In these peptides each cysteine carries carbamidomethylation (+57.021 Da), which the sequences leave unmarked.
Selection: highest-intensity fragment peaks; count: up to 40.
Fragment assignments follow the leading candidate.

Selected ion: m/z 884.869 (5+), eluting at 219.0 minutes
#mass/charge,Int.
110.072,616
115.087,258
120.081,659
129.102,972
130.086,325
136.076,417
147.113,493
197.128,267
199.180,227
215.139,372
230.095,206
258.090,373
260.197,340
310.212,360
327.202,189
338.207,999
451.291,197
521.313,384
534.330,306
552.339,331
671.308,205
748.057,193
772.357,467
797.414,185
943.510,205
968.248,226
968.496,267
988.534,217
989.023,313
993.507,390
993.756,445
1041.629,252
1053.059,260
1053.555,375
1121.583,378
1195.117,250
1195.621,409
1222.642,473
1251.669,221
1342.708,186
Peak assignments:
y1 +K 147.11
y2 +I 260.20
y9 1041.63
y9 2+ 521.31
y12 +ADD 1342.71
y17 2+ 988.53
y18 2+ +E 1053.06
y19 2+ +H 1121.58
y19 3+ 748.06
y20 2+ +F 1195.12
y21 2+ +L 1251.67
y25 3+ 943.51
b3 +(pyro)-QLL 338.21
b4 +L 451.29
b5 +T 552.34
b11 1222.64
y1-H2O 129.10
y1-NH3 130.09
b5-H2O 534.33
a2 197.13
a3 310.21
internal LT 215.14
internal PC-CO 230.10
internal PC 258.09
internal IGGV 327.20
H immonium 110.07
F immonium 120.08
Y immonium 136.08
y18 2+ iso1 1053.56
y20 2+ iso1 1195.62
Ranked matches:
1. (pyro)-QLLLTADDRVNPCIGGVILFHETLYQKADDGRPFPQVIK, 90%
Mods: cyclisation to pyroglutamate on the N-terminus
Calculated mass: 4419.3049 Da
Matched intensity: 79%
Bond coverage: 14 of 38
Observed mass: 4419.309 Da

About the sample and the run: Species of origin: Homo sapiens. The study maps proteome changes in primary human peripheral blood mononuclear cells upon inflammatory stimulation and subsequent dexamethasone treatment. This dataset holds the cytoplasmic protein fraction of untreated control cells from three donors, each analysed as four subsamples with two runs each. The protease used was trypsin. Ions fragmented via HCD.